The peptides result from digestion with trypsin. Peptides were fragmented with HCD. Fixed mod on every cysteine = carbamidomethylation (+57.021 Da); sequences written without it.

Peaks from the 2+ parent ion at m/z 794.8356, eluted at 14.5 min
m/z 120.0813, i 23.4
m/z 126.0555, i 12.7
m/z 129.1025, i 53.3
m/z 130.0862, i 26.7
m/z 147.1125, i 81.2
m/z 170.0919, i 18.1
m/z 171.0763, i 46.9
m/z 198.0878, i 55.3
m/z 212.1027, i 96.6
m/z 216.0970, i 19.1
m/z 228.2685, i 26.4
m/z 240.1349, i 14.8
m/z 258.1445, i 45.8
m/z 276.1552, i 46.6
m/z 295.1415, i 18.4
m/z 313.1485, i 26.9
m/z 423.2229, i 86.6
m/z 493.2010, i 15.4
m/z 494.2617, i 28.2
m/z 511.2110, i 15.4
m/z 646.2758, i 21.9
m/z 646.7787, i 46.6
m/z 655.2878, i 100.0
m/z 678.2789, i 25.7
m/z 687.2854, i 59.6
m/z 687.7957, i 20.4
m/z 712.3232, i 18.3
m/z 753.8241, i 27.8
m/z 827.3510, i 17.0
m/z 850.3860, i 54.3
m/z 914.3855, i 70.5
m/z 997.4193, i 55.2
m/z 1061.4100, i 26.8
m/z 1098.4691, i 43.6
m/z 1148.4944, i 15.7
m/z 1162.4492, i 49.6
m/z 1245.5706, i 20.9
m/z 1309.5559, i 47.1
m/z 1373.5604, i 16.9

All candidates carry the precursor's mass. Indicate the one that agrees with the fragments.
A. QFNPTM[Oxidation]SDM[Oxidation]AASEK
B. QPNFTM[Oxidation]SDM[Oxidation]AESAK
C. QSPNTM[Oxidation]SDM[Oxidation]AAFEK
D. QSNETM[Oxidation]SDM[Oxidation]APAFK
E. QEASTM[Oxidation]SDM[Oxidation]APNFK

C, which is QSPNTM[Oxidation]SDM[Oxidation]AAFEK.

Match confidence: confident
Identified fragments: immonium F 120.0813, y1-H2O 129.1025, y1-NH3 130.0862, y1 147.1125, b2-H2O 198.0878, int. PN 212.1027, b2 216.0970, y2-H2O 258.1445, y2 276.1552, b3-H2O 295.1415, b3 313.1485, y3 423.2229, y4 494.2617, b5-NH3 511.2110, y12-CH4SO++ 655.2878, y12-H2O++ 678.2789, y12++ 687.2854, y6 712.3232, y7 827.3510, y8-CH4SO 850.3860, y8 914.3855, y9-CH4SO 997.4193, y9 1061.4100, y10-CH4SO 1098.4691, y10 1162.4492, y12 1373.5604